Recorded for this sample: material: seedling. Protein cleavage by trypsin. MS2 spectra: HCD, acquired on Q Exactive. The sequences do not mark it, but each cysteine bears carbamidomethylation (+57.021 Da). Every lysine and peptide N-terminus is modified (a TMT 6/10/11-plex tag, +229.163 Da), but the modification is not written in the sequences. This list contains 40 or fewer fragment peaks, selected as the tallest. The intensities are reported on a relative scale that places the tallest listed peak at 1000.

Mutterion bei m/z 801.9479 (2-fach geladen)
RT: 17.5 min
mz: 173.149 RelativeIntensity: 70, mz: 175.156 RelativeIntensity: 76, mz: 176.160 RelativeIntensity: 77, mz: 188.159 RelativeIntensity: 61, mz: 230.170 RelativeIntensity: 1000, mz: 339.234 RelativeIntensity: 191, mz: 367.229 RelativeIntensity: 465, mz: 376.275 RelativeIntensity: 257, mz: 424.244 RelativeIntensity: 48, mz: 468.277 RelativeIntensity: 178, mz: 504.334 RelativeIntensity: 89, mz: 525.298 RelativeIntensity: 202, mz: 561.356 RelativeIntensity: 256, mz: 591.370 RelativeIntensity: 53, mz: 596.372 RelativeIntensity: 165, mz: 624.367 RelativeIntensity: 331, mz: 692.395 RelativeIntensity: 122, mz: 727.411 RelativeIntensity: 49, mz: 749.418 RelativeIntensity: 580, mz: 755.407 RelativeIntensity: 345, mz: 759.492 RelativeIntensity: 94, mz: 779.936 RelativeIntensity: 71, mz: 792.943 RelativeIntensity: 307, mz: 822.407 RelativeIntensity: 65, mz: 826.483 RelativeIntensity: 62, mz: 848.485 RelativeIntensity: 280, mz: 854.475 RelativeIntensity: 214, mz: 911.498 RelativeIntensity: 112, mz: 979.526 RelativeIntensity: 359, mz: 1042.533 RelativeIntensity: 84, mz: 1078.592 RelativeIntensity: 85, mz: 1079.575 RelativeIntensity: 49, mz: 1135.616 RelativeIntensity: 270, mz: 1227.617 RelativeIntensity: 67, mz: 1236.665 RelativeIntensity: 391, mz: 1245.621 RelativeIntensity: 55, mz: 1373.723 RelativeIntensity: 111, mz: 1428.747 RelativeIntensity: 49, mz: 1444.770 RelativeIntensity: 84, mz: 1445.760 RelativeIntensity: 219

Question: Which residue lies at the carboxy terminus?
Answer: K, that is, lysine.

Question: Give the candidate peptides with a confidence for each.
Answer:
1. HTGVMVGMGQK | firm, 99%

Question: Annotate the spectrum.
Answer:
376.275: y1 +K
504.334: y2 +Q
561.356: y3 +G
692.395: y4 +M
749.418: y5 +G
848.485: y6 +V
979.526: y7 +M
1078.592: y8 +V
1135.616: y9 +G
1236.665: y10 +T
367.229: b1 +H
468.277: b2 +T
525.298: b3 +G
624.367: b4 +V
755.407: b5 +M
854.475: b6 +V
911.498: b7 +G
1042.533: b8 +M
1227.617: b10 +GQ
339.234: a1
596.372: a4
727.411: a5
826.483: a6
792.943: p-H2O 2+
230.170: intact tag